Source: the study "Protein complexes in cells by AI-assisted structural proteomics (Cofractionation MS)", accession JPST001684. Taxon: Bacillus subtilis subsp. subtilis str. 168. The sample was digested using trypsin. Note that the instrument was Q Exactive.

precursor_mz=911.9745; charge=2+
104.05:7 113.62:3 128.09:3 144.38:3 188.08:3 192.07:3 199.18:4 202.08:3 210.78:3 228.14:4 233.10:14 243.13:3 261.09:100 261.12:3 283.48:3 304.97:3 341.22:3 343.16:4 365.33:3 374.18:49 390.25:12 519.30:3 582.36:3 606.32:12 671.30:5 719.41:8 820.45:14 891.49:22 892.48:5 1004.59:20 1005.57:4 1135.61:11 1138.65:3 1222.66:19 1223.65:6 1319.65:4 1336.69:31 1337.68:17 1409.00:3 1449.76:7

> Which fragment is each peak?
y3+ +SRK	390.25
y4+ +E	519.30
y5+ +S	606.32
y6+ +L	719.41
y7+ +T	820.45
y8+ +A	891.49
y9+ +L	1004.59
y10+ +M	1135.61
y11+ +S	1222.66
y12+ +N	1336.69
y13+ +L	1449.76
b2+ +ME	261.09
b3+ +I	374.18
y12-NH3+	1319.65
b6-NH3+	671.30
a2+	233.10
int NS	202.08
int LN	228.14
int EI	243.13
int ILN	341.22
M immonium	104.05

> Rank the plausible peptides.
MEILNSMLATLSESRK
How sure: confident

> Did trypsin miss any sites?
1 in total, after R15.

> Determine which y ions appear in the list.
y3, y4, y5, y6, y7, y8, y9, y10, y11, y12 and y13.